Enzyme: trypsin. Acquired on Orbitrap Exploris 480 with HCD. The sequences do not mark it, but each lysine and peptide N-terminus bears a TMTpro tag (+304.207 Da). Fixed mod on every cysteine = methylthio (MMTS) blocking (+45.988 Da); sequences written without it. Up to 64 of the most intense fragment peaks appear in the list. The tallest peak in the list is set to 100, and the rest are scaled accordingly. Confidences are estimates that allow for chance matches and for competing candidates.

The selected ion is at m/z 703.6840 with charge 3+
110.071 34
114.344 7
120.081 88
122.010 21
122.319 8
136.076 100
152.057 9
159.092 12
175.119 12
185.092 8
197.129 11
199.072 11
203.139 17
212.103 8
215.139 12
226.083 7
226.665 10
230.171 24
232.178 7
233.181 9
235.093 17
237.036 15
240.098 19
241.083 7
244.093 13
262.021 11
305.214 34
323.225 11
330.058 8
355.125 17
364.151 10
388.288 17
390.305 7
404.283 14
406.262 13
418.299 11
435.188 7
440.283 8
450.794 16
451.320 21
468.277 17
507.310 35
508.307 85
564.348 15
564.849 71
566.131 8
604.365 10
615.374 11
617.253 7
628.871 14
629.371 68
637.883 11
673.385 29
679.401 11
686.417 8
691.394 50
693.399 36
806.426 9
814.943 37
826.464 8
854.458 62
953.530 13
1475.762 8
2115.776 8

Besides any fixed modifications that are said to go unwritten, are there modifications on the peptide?
No, none.

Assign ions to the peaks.
imm. Y 136.076, y2 203.139, whole tag 305.214, a1 440.283, b2(2+) 450.794, b1 468.277, b3(2+) 508.307, b4(2+) 564.849, b5(2+) 629.371, b6(2+) 693.399, b8-NH3(2+) 806.426, b8(2+) 814.943

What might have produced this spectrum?
YKDLEQQDCEIA
Match confidence: 99%

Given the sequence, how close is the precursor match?
That is an error of -5.4 ppm, since the calculated m/z is 703.6878.

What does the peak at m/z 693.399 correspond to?
The peak at m/z 693.399 is the ion b6(2+), which here means the first 6 residues (YKDLEQ), charge 2+.

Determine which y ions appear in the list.
y2.